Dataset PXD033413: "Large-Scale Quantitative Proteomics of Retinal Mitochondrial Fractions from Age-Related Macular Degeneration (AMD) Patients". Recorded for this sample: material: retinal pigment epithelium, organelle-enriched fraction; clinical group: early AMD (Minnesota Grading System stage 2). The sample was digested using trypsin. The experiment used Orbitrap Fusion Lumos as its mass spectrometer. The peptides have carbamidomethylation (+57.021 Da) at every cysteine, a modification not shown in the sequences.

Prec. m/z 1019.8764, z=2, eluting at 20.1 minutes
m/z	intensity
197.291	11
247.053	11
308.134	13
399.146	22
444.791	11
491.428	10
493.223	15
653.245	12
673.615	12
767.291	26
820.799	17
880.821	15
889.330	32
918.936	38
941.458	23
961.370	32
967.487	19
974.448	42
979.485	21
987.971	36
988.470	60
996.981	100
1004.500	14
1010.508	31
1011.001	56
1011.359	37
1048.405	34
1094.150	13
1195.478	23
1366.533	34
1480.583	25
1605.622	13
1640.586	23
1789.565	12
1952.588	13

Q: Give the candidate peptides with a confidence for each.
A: TCHCNGNFSGHNCGTCR
Assignment confidence: 0.99
Alternative assignments: none close

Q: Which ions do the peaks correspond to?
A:
mz,ion
1011.359,prec-NH3++
1048.405,y9+
1366.533,y12+
961.370,y8+
889.330,y15++
767.291,y6+
1480.583,y13+
1195.478,y10+
1640.586,y14+
399.146,b3+
820.799,y14++
493.223,y4+
880.821,y15-NH3++
653.245,y5+

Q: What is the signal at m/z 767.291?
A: m/z 767.291 is identified as y6+, representing the last 6 residues (NCGTCR), charge 1+.

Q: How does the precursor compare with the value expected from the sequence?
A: By calculation the m/z is 1019.8778, which means an error of -1.4 ppm.

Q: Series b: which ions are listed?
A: b3.